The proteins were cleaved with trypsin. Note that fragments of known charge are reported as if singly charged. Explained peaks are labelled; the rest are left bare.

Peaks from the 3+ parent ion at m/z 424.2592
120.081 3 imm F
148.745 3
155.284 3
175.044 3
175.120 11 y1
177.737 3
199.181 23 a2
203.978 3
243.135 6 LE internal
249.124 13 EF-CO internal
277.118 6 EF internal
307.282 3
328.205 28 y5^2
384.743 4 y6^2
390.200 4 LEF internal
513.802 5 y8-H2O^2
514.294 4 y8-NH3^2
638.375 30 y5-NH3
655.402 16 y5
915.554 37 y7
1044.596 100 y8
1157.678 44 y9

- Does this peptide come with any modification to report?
  No, nothing to report.

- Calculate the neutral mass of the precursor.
  Result 1269.756 Da; calc: (m/z − 1.00728) × 3.

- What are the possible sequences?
  - LLEFLPLNRR | very high

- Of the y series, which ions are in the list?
  y1, y5, y6, y7, y8 and y9.

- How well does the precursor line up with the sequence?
  The error is 0.0 ppm, given a calculated m/z of 424.2592.

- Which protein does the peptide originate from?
  Protein krasavietz (LOC118277949, A0A9R0EQT0, Spodoptera frugiperda), residues 216 to 225 (not unique: other genes encoding it, 2).

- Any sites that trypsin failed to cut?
  Yes, 1: after R9.